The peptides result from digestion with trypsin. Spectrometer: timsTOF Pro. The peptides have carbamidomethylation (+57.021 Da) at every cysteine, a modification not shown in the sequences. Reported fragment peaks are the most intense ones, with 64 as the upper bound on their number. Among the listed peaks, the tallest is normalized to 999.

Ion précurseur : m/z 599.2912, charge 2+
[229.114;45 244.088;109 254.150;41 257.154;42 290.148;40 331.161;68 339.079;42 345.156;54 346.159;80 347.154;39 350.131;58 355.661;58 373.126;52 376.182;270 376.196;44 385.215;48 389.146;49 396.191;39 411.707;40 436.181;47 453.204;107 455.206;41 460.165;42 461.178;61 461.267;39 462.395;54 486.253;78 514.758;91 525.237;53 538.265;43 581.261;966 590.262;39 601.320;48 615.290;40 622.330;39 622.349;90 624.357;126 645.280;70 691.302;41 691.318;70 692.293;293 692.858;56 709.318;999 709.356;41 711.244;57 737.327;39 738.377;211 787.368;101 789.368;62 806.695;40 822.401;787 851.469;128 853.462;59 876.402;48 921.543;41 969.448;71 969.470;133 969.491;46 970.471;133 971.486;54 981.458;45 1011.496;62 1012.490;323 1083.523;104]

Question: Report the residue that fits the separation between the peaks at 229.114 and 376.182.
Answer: The spacing of 147.068 matches phenylalanine (F), whose residue mass is 147.068.

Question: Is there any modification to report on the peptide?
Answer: No reportable modification.

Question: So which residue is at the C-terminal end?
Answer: Arginine, R.

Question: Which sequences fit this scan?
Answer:
#1 DLFLQGAYDR (0.99)

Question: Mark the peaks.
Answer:
ion	m/z
b2	229.114
y6-H2O++	346.159
internal AYD	350.131
b3	376.182
y7++	411.707
y3-NH3	436.181
y3	453.204
y5	581.261
y6-H2O	691.302
y6-NH3	692.293
y6	709.318
y7	822.401
y8	969.470
y8 isotope	970.471

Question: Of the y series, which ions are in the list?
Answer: y3, y5, y6, y7 and y8.

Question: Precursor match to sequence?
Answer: The calculated m/z comes out at 599.2986, for an error of -12.3 ppm.

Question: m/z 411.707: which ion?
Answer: The ion y7++ accounts for m/z 411.707: the last 7 residues (LQGAYDR), charge 2+.

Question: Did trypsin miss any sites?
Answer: Missed sites: 0.